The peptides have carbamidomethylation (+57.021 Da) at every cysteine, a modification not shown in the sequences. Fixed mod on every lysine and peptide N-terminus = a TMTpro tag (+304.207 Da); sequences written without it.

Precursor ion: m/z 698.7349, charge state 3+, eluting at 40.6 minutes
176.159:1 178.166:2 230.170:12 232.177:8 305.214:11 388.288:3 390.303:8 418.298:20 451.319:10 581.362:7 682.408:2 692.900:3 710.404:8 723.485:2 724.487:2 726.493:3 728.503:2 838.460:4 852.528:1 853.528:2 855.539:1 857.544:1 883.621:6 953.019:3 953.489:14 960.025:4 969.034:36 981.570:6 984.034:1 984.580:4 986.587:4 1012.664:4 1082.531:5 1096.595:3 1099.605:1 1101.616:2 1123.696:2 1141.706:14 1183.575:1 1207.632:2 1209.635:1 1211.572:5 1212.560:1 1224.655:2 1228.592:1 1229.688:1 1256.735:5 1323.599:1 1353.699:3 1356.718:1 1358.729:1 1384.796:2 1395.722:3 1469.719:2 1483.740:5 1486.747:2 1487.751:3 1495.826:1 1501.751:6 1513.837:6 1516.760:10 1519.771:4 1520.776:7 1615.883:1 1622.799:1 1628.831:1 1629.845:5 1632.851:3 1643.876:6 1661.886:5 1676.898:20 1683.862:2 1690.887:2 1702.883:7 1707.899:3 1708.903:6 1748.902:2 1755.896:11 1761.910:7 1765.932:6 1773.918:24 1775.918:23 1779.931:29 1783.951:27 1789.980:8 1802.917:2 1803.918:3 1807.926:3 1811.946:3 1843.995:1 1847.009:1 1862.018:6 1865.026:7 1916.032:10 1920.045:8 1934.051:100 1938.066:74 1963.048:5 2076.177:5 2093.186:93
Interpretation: IYEQDEEKK
Estimated confidence: 99%
Precursor error: +0.1 ppm
Explained intensity: 20%
Observed mass: 2093.183 Da
Peak annotations: 451.319 y1 | 883.621 y2 | 1012.664 y3 | 1141.706 y4 | 1256.735 y5 | 1384.796 y6 | 692.900 y6^2 | 1513.837 y7 | 1676.898 y8 | 418.298 b1 | 581.362 b2 | 710.404 b3 | 838.460 b4 | 953.489 b5 | 1082.531 b6 | 1211.572 b7 | 1643.876 b8 | 1123.696 y4-18 | 1495.826 y7-18 | 390.303 a1 | 682.408 a3 | 1183.575 a7 | 1615.883 a8 | 305.214 intact tag

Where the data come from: The sample comes from Rattus norvegicus. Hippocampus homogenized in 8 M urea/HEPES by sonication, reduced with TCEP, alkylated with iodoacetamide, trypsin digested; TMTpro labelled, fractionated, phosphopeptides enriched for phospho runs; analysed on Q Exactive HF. The sample: material: hippocampus; time: young adult (8 weeks old at start); tmt mix: ethanol gavage and water gavage rats; fraction: 23. Digestion was done with trypsin. The mass spectrometer was Q Exactive HF.